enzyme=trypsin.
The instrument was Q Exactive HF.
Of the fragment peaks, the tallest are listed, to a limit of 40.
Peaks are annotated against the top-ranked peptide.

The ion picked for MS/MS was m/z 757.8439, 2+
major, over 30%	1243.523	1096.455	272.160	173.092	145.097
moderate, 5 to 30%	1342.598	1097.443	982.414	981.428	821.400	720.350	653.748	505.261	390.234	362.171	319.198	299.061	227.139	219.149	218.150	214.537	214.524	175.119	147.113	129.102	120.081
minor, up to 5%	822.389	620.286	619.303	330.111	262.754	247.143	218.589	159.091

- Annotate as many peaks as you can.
  120.081 immonium F; 129.102 y1-H2O; 145.097 a2; 147.113 y1; 173.092 b2; 218.150 y2; 219.149 int VF-CO; 247.143 int VF; 272.160 b3; 319.198 y3; 362.171 int VFN[Deamidated]; 390.234 y4; 505.261 y5; 619.303 y6; 720.350 y7; 821.400 y8; 981.428 y9; 1096.455 y10; 1243.523 y11; 1342.598 y12

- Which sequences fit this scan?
  TAVFN[Deamidated]C[Carbamidomethyl]TTNDATAK
Estimated confidence: 98%